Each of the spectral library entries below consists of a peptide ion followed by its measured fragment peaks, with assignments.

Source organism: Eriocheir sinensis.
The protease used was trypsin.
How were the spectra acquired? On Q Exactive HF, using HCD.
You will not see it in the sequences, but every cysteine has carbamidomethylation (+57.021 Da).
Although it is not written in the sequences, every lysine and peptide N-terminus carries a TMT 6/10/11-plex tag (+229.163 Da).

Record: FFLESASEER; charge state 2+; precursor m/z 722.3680
102.055 17 (immonium E)
110.071 3
112.087 9 (immonium R-NH3)
115.087 3
116.071 9
120.081 26 (immonium F)
136.076 3
143.082 6
143.290 3
158.092 17 (y1-NH3)
159.076 3 (int. SA)
160.467 2
173.150 13
175.119 80 (y1)
176.160 3
186.153 9
188.160 4
199.071 3 (int. ES-H2O)
217.082 7 (int. ES)
226.118 3
228.098 2
229.167 3
230.170 100 (intact tag)
233.164 6
248.180 7
269.124 9
270.108 3
287.135 11 (y2-NH3)
304.161 83 (y2)
308.175 3
349.243 31 (a1)
376.275 19
377.238 62 (b1)
398.167 3
418.231 3
447.313 23
464.270 7
474.239 4
496.312 10 (a2)
503.210 4 (y4-NH3)
507.275 7
520.237 3 (y4)
521.293 7
524.306 31 (b2)
556.296 15
556.631 7
556.963 3
557.307 2
579.303 3
586.414 11
591.272 8 (y5)
594.382 14
607.341 13
613.858 3
615.334 6
635.335 66
636.388 3
637.389 18 (b3)
660.295 3 (y6-H2O)
660.367 2
678.305 31 (y6)
678.376 14
679.371 2
681.350 3
690.347 7
690.677 4
692.355 3
694.371 77
699.358 3
704.354 7
707.464 6
709.408 8
713.360 14 (precursor-H2O(2+))
715.455 3
716.706 2
755.879 3
766.434 34 (b4)
807.348 15 (y7)
825.410 7
833.939 3
834.440 8
835.453 9 (b5-H2O)
853.464 18 (b5)
902.475 6
906.491 3 (b6-H2O)
919.154 2
920.429 16 (y8)
924.500 17 (b6)
993.520 6 (b7-H2O)
1011.538 15 (b7)
1067.498 30 (y9)
1112.583 7 (a8)
1122.570 4 (b8-H2O)
1140.576 17 (b8)
1214.565 14
1269.607 8 (b9)
1285.595 8
1286.602 25
1288.613 45
1289.614 67
Probability correct: 99%